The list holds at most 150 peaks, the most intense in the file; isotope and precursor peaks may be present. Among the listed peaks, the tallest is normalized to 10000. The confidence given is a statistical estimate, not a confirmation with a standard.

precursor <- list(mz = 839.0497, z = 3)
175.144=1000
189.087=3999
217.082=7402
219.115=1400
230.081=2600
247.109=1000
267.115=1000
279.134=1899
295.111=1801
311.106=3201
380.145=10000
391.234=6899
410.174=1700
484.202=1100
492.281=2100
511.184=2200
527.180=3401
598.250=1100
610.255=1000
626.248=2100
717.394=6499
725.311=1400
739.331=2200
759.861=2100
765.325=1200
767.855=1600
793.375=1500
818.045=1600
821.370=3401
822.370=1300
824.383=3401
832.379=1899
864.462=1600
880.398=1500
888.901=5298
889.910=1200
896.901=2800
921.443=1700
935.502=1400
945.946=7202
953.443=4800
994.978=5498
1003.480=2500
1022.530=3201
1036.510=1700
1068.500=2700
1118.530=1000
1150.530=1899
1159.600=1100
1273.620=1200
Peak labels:
391.234,y3
492.281,y4
717.394,y6
864.462,y7
935.502,y8
1022.530,y9
1273.620,y11
759.861,y14^2
824.383,y15^2
888.901,y16^2
994.978,y18^2
1068.500,y19^2
217.082,b2
380.145,b3
527.180,b4
626.248,b5
739.331,b6
880.398,y16-17^2
189.087,a2
598.250,a5
219.115,int. M[Oxidation]V-28
247.109,int. M[Oxidation]V
311.106,int. YM[Oxidation]
410.174,int. YM[Oxidation]V
Match: SEYM[Oxidation]VIEEGGMNHSAFPQTPFK 85%; or SEYMVIEEGGM[Oxidation]NHSAFPQTPFK 15%
These differ only in where the modification sits.
Molecular formula: C111H163N27O36S2 | Share of listed intensity explained: 61% | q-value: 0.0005 | Protein: Potassium voltage-gated channel subfamily A member 3 (Kcna3, P16390) | Residues: 480-501 | Taxon: Mus musculus

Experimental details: The sample material stems from Mus musculus. Sample details: material: brain. The proteins underwent trypsin digestion. For these measurements the instrument was Q Exactive.